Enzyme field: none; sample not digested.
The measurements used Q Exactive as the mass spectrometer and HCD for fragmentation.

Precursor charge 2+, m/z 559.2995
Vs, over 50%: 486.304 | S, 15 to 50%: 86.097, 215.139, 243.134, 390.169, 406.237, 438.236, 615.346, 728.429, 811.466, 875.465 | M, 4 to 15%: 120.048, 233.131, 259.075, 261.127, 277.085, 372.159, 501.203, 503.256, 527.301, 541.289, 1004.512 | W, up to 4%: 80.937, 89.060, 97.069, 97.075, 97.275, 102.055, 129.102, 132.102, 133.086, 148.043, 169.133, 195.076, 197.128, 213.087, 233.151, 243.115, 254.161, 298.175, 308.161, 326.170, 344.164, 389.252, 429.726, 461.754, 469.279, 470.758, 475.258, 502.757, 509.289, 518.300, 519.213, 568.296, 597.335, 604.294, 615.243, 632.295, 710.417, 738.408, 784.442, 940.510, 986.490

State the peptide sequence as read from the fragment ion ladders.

The neutral mass is 1116.584 Da for the 2+ precursor at m/z 559.2995.

y series, reading in from the C-terminus, initial value water plus a proton (19.018):
y1 132.102: +113.084 = L/I
y2 233.151: +101.049 = T
y3 389.252: +156.101 = R
y4 486.304: +97.052 = P
y5 615.346: +129.042 = E
y6 728.429: +113.083 = L/I
y7 875.465: +147.036 = M(+15.99)
y8 1004.512: +129.047 = E
Spacing between the final y ion and MH+: 113.08 = L/I

Stepping through the b ions from the N-terminus, beginning from a proton (1.007):
b2 243.134: +242.127 = a gap that could be E + L/I, or K + N
b3 390.169: +147.035 = M(+15.99)
b4 503.256: +113.087 = L/I
b5 632.295: +129.039 = E
b? 986.490: +354.195 = a gap, left open
Step from the last b ion to MH+ less water: 113.09 = L/I

Assigned peptide LEM(ox)IEPRTL, theoretical mass 1116.585 Da. Note that the steps do not separate L from I.

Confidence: 99%
Interpreted peaks:
immonium L/I: 86.10
immonium E: 102.06
y1: 132.10
a2: 215.14
int. M(ox)I-CO: 233.13
y2: 233.15
b2: 243.13
int. PR: 254.16
int. EM(ox)-H2O: 259.08
int. M(ox)I: 261.13
int. EM(ox): 277.09
b3-CH4SO: 326.17
b3-H2O: 372.16
y3: 389.25
b3: 390.17
y7-CH4SO^2: 406.24
y7-NH3^2: 429.73
y7^2: 438.24
y4-NH3: 469.28
y8-CH4SO^2: 470.76
a4: 475.26
y4: 486.30
y8^2: 502.76
b4: 503.26
int. EM(ox)IE: 519.21
precursor-CH4SO^2: 527.30
b5-CH4SO: 568.30
y5-H2O: 597.34
y5: 615.35
b5: 632.30
y6-H2O: 710.42
y6: 728.43
y7-CH4SO: 811.47
y7: 875.47
y8-CH4SO: 940.51
b8: 986.49
y8: 1004.51